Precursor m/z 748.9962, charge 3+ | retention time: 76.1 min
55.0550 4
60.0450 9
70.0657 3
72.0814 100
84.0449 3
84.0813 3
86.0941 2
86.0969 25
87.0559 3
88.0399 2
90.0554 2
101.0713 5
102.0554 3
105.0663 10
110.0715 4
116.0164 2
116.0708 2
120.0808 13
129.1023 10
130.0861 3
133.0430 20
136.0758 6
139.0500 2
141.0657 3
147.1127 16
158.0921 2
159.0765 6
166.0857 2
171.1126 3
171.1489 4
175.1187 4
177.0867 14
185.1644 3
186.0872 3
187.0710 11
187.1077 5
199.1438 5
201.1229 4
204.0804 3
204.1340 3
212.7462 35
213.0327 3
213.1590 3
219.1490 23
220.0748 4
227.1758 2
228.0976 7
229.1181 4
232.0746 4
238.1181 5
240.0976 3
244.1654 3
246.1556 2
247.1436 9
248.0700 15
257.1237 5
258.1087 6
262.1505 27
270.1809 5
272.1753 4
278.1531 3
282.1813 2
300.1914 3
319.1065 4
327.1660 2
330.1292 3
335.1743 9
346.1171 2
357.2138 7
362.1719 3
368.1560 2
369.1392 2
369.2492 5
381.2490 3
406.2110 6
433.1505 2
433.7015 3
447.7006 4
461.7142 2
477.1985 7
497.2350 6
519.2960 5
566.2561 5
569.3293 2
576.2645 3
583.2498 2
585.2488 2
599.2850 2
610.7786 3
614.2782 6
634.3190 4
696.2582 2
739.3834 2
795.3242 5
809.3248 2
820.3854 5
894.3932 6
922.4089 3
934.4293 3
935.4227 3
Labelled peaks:
- y1+ +K, 147.1127
- y2+ +M, 278.1531
- y3+ +G, 335.1743
- y4+ +A, 406.2110
- y5+ +L, 519.2960
- y6+ +D, 634.3190
- y8+ +AD, 820.3854
- y9+ +N, 934.4293
- y11++ +C[Carbamidomethyl]A, 583.2498
- b2+ +DA, 187.0710
- b3+ +A, 258.1087
- b7+, 696.2582
- b8+ +V, 795.3242
- b9+ +V, 894.3932
- b9++, 447.7006
- b10++ +V, 497.2350
- y1-H2O+, 129.1023
- y1-NH3+, 130.0861
- b3-H2O+, 240.0976
- a1+, 88.0399
- a2+, 159.0765
- internal ANA, 257.1237
- internal SC[Carbamidomethyl]A, 319.1065
- internal C[Carbamidomethyl]AN, 346.1171
- internal SC[Carbamidomethyl]AN, 433.1505
- immonium S, 60.0450
- immonium V, 72.0814
- immonium K-NH3, 84.0813
- immonium L/I, 86.0969
- immonium N, 87.0559
- immonium H, 110.0715
- immonium C(cam), 133.0430
Proposed peptide: DAAADHDVVVSC[Carbamidomethyl]ANADDLAGMK - 0.90
Modifications: carbamidomethylation on C12 | Molecular formula: C90H145N27O36S2 | Intensity explained: 46% | Source protein: NAD dependent epimerase/dehydratase (CNAG_02673, J9VN50) | Species: Cryptococcus neoformans | Observed mass: 2243.967 Da

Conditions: Organism: Cryptococcus neoformans VNI. Sample conditions: strain: clinical isolate 2807 (VNI); material: cytoplasmic protein extract of yeast cells; medium: minimal medium. Enzyme used for proteolysis: trypsin. Instrument used: Q Exactive HF.